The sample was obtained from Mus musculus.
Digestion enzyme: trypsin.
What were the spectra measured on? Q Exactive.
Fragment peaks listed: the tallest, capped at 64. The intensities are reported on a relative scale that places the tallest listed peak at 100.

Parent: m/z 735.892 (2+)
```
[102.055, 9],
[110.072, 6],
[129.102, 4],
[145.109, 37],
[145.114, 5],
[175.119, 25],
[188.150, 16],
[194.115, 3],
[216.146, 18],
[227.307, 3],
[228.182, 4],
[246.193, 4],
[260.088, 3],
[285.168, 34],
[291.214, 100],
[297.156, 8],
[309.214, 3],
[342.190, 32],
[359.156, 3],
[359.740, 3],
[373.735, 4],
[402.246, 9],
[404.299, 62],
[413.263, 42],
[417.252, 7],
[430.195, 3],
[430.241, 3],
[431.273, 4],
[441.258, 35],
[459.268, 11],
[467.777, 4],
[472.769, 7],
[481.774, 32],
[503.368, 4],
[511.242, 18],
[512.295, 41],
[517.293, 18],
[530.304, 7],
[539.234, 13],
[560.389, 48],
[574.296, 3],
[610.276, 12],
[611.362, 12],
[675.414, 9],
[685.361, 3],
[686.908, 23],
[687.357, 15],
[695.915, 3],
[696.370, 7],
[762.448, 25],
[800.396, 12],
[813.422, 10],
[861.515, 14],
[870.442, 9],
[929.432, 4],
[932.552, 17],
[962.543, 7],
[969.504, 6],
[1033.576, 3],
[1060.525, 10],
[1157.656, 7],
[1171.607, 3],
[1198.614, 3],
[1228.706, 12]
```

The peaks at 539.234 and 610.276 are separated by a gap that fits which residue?
The gap comes to 71.042. The residue that fits is alanine (A), residue mass 71.037.

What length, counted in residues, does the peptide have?
Its length is 12 residues.

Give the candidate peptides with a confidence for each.
(itraq4)-AS(ph)GVAVSDGVIK(itraq4)
Conf.: very high

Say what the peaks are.
291.214 [y(1)], 404.299 [y(2)], 503.368 [y(3)], 560.389 [y(4)], 675.414 [y(5)], 762.448 [y(6)], 861.515 [y(7)], 932.552 [y(8)], 216.146 [b(1)], 539.234 [b(4)], 610.276 [b(5)], 1157.656 [y(11)-H3PO4], 285.168 [b(2)-H3PO4], 342.190 [b(3)-H3PO4], 441.258 [b(4)-H3PO4], 512.295 [b(5)-H3PO4], 611.362 [b(6)-H3PO4], 813.422 [b(8)-H3PO4], 870.442 [b(9)-H3PO4], 969.504 [b(10)-H3PO4], 188.150 [a(1)], 511.242 [a(4)], 686.908 [parent-H3PO4++], 260.088 [int SDG], 359.156 [int VSDG], 145.109 [intact tag]

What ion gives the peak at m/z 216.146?
The ion at m/z 216.146 is b(1), corresponding to the first residue (A), charge 1+.

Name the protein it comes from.
Cofilin-1 (Cfl1, P18760), residues 2 to 13.

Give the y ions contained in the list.
y1, y2, y3, y4, y5, y6, y7 and y8.

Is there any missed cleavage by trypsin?
None were missed.